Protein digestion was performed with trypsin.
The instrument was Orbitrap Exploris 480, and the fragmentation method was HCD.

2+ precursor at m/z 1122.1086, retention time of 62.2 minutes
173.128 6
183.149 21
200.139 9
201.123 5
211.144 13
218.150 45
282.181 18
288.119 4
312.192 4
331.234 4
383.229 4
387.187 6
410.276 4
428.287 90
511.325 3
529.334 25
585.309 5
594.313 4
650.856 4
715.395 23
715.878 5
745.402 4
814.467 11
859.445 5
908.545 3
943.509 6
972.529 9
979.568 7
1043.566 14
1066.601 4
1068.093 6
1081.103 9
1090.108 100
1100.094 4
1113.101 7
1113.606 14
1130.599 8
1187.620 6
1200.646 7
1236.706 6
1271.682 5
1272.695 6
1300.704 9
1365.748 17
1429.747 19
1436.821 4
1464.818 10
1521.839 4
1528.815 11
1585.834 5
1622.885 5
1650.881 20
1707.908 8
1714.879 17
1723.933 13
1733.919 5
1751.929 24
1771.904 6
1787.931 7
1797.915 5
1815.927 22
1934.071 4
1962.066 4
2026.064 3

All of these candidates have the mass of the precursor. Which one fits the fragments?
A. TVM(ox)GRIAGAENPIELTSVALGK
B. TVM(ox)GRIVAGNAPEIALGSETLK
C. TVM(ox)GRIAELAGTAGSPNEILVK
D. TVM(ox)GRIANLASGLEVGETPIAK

Option: D; peptide: TVM(ox)GRIANLASGLEVGETPIAK. Match counts for b and y ions: 2 for A, 1 for B, 2 for C and 26 for D.

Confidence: 0.99
Fragment ions: y2 218.150, y3 331.234, y4 428.287, y5 529.334, y7 715.395, y8 814.467, y9 943.509, y11 1113.606, y12 1200.646, y13 1271.682, b2 201.123, b7 745.402, b8 859.445, b9 972.529, b10 1043.566, b11 1130.599, b12 1187.620, b12++ 594.313, b13 1300.704, b13++ 650.856, b14 1429.747, b15 1528.815, b16 1585.834, b17 1714.879, b18 1815.927, b20 2026.064, y2-H2O 200.139, y4-H2O 410.276, y5-H2O 511.325, b10-CH4SO 979.568, b11-CH4SO 1066.601, b12-H2O++ 585.309, b13-CH4SO 1236.706, b14-CH4SO 1365.748, b15-CH4SO 1464.818, b16-CH4SO 1521.839, b17-CH4SO 1650.881, b18-CH4SO 1751.929, b18-H2O 1797.915, b20-CH4SO 1962.066, a2 173.128, a18 1787.931, prec-CH4SO++ 1090.108, prec-H2O++ 1113.101, int PI-CO 183.149, int PI 211.144, int PIA 282.181, int GET 288.119, int TPI 312.192, int TPIA 383.229, int SGLE 387.187, y13 iso1 1272.695